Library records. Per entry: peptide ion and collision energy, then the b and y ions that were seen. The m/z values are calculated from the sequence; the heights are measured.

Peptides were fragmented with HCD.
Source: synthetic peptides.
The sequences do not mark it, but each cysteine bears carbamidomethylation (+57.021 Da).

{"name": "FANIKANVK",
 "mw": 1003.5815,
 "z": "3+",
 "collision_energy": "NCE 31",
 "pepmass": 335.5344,
 "mz": [147.113,216.134,219.113,246.181,280.182,333.156,336.724,360.224,393.745,429.264,431.261,559.356,672.440,786.483],
 "RelativeIntensity": [0.860,0.050,0.170,0.190,0.070,0.100,0.170,0.170,0.310,0.500,0.830,1.000,0.410,0.040],
 "label": ["y1","y4²⁺","b2","y2","y5²⁺","b3","y6²⁺","y3","y7²⁺","y8²⁺","y4","y5","y6","y7"]}

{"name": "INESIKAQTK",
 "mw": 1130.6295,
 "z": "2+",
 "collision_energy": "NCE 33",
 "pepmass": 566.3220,
 "mz": [147.113,228.134,248.160,357.177,376.219,388.237,444.209,447.256,452.759,509.780,575.351,688.435,775.467,884.484,904.510,985.531,1018.553],
 "RelativeIntensity": [0.278,0.569,0.236,0.139,0.125,0.097,0.042,0.528,0.250,1.000,0.528,0.250,0.778,0.056,0.722,0.097,0.500],
 "label": ["y1","b2","y2","b3","y3","y7²⁺","b4","y4","y8²⁺","y9²⁺","y5","y6","y7","b8","y8","b9","y9"]}

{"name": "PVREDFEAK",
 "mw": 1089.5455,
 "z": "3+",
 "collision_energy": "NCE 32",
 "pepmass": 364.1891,
 "mz": [147.113,177.118,197.128,218.150,241.640,299.153,347.193,353.230,372.687,437.209,447.719,482.272,494.261,497.254,597.299,609.288,738.330,744.367,873.410],
 "RelativeIntensity": [0.850,0.020,0.080,0.730,0.040,1.000,0.050,0.050,0.040,0.050,0.060,0.050,0.110,0.340,0.840,0.020,0.040,0.410,0.150],
 "label": ["y1","b3²⁺","b2","y2","b4²⁺","b5²⁺","y3","b3","b6²⁺","b7²⁺","y7²⁺","b4","y4","y8²⁺","b5","y5","y6","b6","b7"]}

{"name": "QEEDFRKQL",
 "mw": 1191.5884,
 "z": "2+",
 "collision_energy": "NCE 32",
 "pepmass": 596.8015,
 "mz": [132.102,258.108,260.160,346.216,388.255,403.730,467.225,468.251,531.254,532.772,544.357,691.425,805.348,806.452,933.442,935.495,1064.537],
 "RelativeIntensity": [0.040,0.200,0.080,0.130,0.130,0.070,0.300,0.070,0.480,0.120,0.190,0.790,0.120,0.460,0.130,1.000,0.300],
 "label": ["y1","b2","y2","y5²⁺","y3","y6²⁺","b7²⁺","y7²⁺","b8²⁺","y8²⁺","y4","y5","b6","y6","b7","y7","y8"]}

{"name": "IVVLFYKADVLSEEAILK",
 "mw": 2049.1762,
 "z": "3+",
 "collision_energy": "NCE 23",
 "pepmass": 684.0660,
 "mz": [147.113,213.160,260.197,312.228,395.221,425.312,444.318,451.763,525.305,572.381,573.361,574.839,631.381,658.377,674.897,702.403,735.444,739.909,789.435,813.443,839.459,869.985,902.519,919.519,969.053,1001.588,1049.603,1116.615,1148.671,1187.652,1261.755],
 "RelativeIntensity": [0.020,0.560,0.030,0.210,0.050,0.070,0.020,0.060,0.030,0.030,0.040,0.040,0.020,0.030,0.010,0.070,0.020,0.120,0.290,0.380,0.020,0.390,0.100,1.000,0.080,0.010,0.060,0.010,0.090,0.020,0.010],
 "label": ["y1","b2","y2","b3","y7²⁺","b4","y4","y8²⁺","b9²⁺","b5","y5","b10²⁺","b11²⁺","y12²⁺","b12²⁺","y6","b6","y13²⁺","y7","y14²⁺","b15²⁺","y15²⁺","y8","y16²⁺","y17²⁺","y9","b9","y10","b10","y11","b11"]}

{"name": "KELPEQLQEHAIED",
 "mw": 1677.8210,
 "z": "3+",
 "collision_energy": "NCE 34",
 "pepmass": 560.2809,
 "mz": [134.045,258.145,263.087,299.166,363.195,371.229,421.188,584.267,597.324,616.817,652.336,708.878,713.310,725.383,773.399,838.467,841.369,954.453,1095.568],
 "RelativeIntensity": [1.000,0.076,0.098,0.076,0.043,0.391,0.043,0.043,0.185,0.348,0.370,0.065,0.022,0.206,0.054,0.033,0.033,0.033,0.054],
 "label": ["y1","b2","y2","b5²⁺","b6²⁺","b3","y7²⁺","y5","b5","b10²⁺","b11²⁺","b12²⁺","y6","b6","b13²⁺","b7","y7","y8","b9"]}

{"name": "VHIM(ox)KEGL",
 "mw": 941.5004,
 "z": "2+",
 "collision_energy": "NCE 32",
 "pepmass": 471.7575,
 "mz": [132.102,189.123,237.135,318.166,350.219,406.210,422.223,446.261,497.254,593.296,625.349,706.380],
 "RelativeIntensity": [0.310,0.120,1.000,0.030,0.200,0.070,0.950,0.290,0.030,0.220,0.030,0.350],
 "label": ["y1","y2","b2","y3","b3","b7²⁺","y7²⁺","y4","b4","y5","b5","y6"]}

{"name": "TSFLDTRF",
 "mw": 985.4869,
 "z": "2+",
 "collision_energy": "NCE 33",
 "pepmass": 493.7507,
 "mz": [166.086,189.087,336.155,423.235,538.262,651.346,798.414],
 "RelativeIntensity": [0.260,0.280,0.050,1.000,0.790,0.840,0.750],
 "label": ["y1","b2","b3","y3","y4","y5","y6"]}

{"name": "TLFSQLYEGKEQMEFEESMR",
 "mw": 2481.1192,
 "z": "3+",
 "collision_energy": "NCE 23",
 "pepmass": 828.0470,
 "mz": [175.119,215.139,362.207,393.191,449.239,522.234,529.718,577.298,651.277,690.382,712.856,750.827,778.377,798.345,815.348,842.898,853.445,896.879,927.388,953.422,982.488,1017.451,1058.428,1060.967,1134.501],
 "RelativeIntensity": [0.080,1.000,0.300,0.070,0.090,0.190,0.050,0.100,0.240,0.300,0.210,0.230,0.080,0.520,0.290,0.090,0.070,0.940,0.410,0.430,0.070,0.180,0.210,0.460,0.750],
 "label": ["y1","b2","b3","y3","b4","y4","y8²⁺","b5","y5","b6","b12²⁺","y12²⁺","b13²⁺","y6","y13²⁺","b14²⁺","b7","y14²⁺","y7","y15²⁺","b8","y16²⁺","y8","y17²⁺","y18²⁺"]}

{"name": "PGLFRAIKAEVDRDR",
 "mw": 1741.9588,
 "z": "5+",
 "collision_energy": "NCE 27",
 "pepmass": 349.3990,
 "mz": [155.081,175.119,223.627,268.166,281.141,286.171,287.479,290.146,318.868,321.690,330.177,330.675,378.232,391.551,395.196,430.715,442.279,443.585,492.607,494.762,530.302,551.304,586.823,642.372,660.342,755.456],
 "RelativeIntensity": [0.060,0.160,0.200,0.020,0.050,0.050,0.030,0.040,0.040,0.080,0.030,0.350,0.060,0.020,0.420,0.810,0.020,0.050,1.000,0.290,0.040,0.020,0.030,0.050,0.010,0.020],
 "label": ["b2","y1","y3²⁺","b3","y4²⁺","b5²⁺","y7³⁺","y2","b9³⁺","b6²⁺","y8³⁺","y5²⁺","b7²⁺","y10³⁺","y6²⁺","y7²⁺","b8²⁺","y11³⁺","y12³⁺","y8²⁺","y13³⁺","y9²⁺","y10²⁺","b6","y5","b7"]}

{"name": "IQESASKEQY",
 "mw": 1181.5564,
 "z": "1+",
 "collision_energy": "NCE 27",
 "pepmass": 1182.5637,
 "mz": [242.150,310.140,371.193,458.225,529.262,567.277,616.294,654.309,725.346,744.389,812.378,873.431,941.421,1001.490,1069.480],
 "RelativeIntensity": [0.120,0.030,0.100,0.060,0.140,0.390,0.140,0.510,0.200,0.310,0.330,1.000,0.260,0.950,0.060],
 "label": ["b2","y2","b3","b4","b5","y4","b6","y5","y6","b7","y7","b8","y8","b9","y9"]}

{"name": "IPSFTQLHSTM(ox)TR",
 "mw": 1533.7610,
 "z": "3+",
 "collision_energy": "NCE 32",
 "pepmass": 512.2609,
 "mz": [175.119,211.144,276.167,374.674,431.216,495.245,524.250,545.769,611.282,619.303,662.819,674.351,711.346,748.341,861.425,989.483,1090.531],
 "RelativeIntensity": [0.040,0.070,0.010,0.110,0.030,0.060,0.090,0.290,0.380,0.380,1.000,0.070,0.580,0.390,0.160,0.060,0.060],
 "label": ["y1","b2","y2","y6²⁺","y7²⁺","y8²⁺","y4","y9²⁺","y5","y10²⁺","y11²⁺","b6","y12²⁺","y6","y7","y8","y9"]}

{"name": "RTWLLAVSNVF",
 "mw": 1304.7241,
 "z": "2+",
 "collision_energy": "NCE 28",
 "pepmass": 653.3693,
 "mz": [166.086,265.155,371.224,420.758,464.274,466.230,521.296,557.319,570.830,670.404,741.441,840.509,927.541,1041.584,1140.652],
 "RelativeIntensity": [0.540,0.280,0.180,0.350,0.100,0.080,0.070,0.120,0.520,0.330,0.540,0.620,0.140,1.000,0.140],
 "label": ["y1","y2","b6²⁺","b7²⁺","b8²⁺","y4","b9²⁺","b4","b10²⁺","b5","b6","b7","b8","b9","b10"]}

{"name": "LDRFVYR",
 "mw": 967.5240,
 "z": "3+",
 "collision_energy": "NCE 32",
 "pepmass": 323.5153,
 "mz": [175.119,338.182,370.714,385.219,428.227,437.251,584.319],
 "RelativeIntensity": [0.800,0.530,0.700,0.120,1.000,0.330,0.580],
 "label": ["y1","y2","y5²⁺","b3","y6²⁺","y3","y4"]}